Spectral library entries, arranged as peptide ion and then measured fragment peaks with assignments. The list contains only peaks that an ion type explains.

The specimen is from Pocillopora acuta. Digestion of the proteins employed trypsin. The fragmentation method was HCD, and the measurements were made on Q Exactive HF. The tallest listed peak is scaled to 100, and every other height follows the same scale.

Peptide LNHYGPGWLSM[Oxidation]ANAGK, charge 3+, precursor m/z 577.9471
129.102 100 y1-H2O
130.086 19 y1-NH3
136.076 40 Imm-Y
147.113 30 y1
159.092 48 Imm-W
204.134 14 y2
275.171 12 y3
365.192 18 b3
389.213 11 y4
460.253 29 y5
463.220 11 b8++
528.257 10 b4
543.289 12 y6-CH4SO
585.280 15 b5
607.290 15 y6
630.321 48 y7-CH4SO
694.320 78 y7
721.349 12 b7-H2O
722.330 8 b7-NH3
739.354 25 b7
743.406 12 y8-CH4SO
807.402 22 y8
897.434 19 a8
925.433 35 b8
Estimated probability: 99%

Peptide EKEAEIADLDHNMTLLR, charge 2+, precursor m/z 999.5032
175.119 36 y1
215.139 11 int. TL
240.134 30 b2-H2O
243.133 12 int. EI
258.145 13 b2
369.177 16 b3-H2O
387.188 14 b3
440.215 12 b4-H2O
458.224 11 b4
569.256 15 b5-H2O
587.268 16 b5
682.340 15 b6-H2O
700.354 14 b6
747.424 16 y6
771.393 12 b7
806.413 21 y14++
870.930 19 y15++
884.484 71 y7
886.413 20 b8
934.979 10 y16++
981.492 23 b9-H2O
990.503 60 precursor-H2O++
1112.588 46 y9
1114.537 13 b10
1227.618 53 y10
1233.588 12 b11-H2O
1298.656 100 y11
1411.737 51 y12
1540.775 24 y13
1611.814 16 y14
1740.860 11 y15
Estimated probability: 99%